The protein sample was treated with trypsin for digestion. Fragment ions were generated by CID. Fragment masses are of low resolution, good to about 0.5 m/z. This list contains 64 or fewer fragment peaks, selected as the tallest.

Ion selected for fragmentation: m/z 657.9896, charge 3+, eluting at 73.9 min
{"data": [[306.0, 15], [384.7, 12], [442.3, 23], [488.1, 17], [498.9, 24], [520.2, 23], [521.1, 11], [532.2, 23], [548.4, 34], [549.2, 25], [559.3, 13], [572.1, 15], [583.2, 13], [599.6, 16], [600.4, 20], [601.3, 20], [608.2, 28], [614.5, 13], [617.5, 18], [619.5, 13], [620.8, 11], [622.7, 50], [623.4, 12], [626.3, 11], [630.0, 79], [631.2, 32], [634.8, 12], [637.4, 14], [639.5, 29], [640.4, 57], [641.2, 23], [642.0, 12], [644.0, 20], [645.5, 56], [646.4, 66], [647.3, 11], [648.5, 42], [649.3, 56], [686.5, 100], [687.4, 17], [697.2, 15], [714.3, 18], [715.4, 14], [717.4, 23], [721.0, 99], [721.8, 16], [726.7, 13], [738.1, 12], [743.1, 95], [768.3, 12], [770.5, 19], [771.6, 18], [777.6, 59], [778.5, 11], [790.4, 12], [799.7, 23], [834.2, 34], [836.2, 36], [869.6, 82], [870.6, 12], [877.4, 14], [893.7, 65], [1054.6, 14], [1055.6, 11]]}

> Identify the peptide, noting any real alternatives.
ADDWLLYVIDSPSAHGGR
Assignment confidence: 99%

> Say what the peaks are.
442.3 -> y9²⁺, 488.1 -> b4, 498.9 -> y10²⁺, 548.4 -> y11²⁺, 583.2 -> b5-H2O, 601.3 -> b5, 630.0 -> y12²⁺, 646.4 -> b11²⁺, 686.5 -> y13²⁺, 714.3 -> b6, 743.1 -> y14²⁺, 768.3 -> y8, 836.2 -> y15²⁺, 877.4 -> b7, 893.7 -> y16²⁺

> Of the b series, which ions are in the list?
b4, b5, b6, b7 and b11.